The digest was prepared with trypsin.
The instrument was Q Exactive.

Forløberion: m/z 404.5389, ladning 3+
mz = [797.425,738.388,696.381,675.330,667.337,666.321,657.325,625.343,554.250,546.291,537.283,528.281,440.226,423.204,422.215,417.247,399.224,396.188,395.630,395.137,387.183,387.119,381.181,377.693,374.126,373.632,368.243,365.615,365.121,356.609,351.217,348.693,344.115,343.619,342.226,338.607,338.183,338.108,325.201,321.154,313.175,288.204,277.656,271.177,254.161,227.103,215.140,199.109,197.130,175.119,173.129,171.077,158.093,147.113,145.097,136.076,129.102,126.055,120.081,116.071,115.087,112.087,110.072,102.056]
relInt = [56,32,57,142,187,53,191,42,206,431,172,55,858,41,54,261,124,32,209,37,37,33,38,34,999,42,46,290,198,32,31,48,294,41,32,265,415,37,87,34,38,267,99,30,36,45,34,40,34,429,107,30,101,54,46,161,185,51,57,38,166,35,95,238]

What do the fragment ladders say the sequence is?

Precursor record: m/z 404.5389 | charge 3+ | neutral mass 1210.595 Da.

Take water plus a proton (19.018) as the start and read the y series from the C-terminus:
y1 175.119: +156.101 = R
y2 288.204: +113.085 = L/I
y3 417.247: +129.043 = E
y4 546.291: +129.044 = E
y5 675.330: +129.039 = E
Subtract the last y ion from the whole peptide (MH+): 536.27 = residues not identified by this step

b ions: N-terminus first, starting mass one proton (1.007):
b2 254.161: +253.154 = maybe P + R; order not shown
b3 325.201: +71.040 = A
b4 440.226: +115.025 = D
b5 537.283: +97.057 = P
b6 666.321: +129.038 = E

Result: [gap 253.154]ADPEEELR, incomplete where a mass is shown. Any L could be I.

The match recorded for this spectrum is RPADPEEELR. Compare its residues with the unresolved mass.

253.154 Da is RP, whose residues add up to 253.154.
Its calculated mass is 1210.594 Da, and the precursor gives 1210.595.

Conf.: 0.99
Fragment matches:
* 440.226 = b4
* 546.291 = y4
* 175.119 = y1
* 288.204 = y2
* 417.247 = y3
* 102.056 = immonium E
* 657.325 = y5-18
* 537.283 = b5
* 675.330 = y5
* 158.093 = y1-17
* 325.201 = b3
* 528.281 = y4-18
* 422.215 = b4-18
* 666.321 = b6
* 423.204 = b4-17
* 381.181 = PADP internal
* 254.161 = b2
* 112.087 = immonium R-17
* 377.693 = y6-18^2+
* 271.177 = y2-17